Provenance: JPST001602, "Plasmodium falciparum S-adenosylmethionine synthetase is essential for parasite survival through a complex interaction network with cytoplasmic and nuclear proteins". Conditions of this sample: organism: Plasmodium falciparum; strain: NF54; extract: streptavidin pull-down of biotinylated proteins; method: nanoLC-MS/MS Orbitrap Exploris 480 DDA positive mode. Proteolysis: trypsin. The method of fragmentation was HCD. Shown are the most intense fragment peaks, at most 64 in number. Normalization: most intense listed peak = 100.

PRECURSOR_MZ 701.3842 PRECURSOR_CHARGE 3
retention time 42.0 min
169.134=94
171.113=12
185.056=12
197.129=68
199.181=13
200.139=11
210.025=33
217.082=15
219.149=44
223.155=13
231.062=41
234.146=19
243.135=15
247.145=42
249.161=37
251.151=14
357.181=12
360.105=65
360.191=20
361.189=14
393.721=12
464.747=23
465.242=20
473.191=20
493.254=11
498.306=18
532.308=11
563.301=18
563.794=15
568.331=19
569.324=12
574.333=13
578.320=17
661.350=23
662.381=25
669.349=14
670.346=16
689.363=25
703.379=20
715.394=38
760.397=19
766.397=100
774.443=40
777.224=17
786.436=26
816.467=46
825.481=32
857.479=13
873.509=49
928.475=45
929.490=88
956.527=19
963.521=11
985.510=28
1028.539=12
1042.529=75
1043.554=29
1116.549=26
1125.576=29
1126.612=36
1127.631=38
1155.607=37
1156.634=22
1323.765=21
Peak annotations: 234.146: y(2) +SK | 532.308: y(5) +NLA | 661.350: y(6) +E | 774.443: y(7) +L | 873.509: y(8) +V | 568.331: b(5) | 715.394: b(6) +F | 786.436: b(7) +A | 393.721: b(7)^2 | 857.479: b(8) +A | 1116.549: b(11) +SDG
Suggested sequence: HVLAFFAASDGIVLENLASK
Estimated probability: 0.98
Molecular formula: C97H152N24O28; Monoisotopic mass: 2101.1208 Da; Precursor error: +4.7 ppm; Residues the ladder does not order: H1-F5, S9-G11, N16-A18, S19-K20
Probable co-eluting peptide: DDELLLQEWLK, 2+, precursor 701.37. Ions: 231.062: b(2) | 360.105: b(3) | 473.191: b(4) | 703.379: y(5) | 816.467: y(6)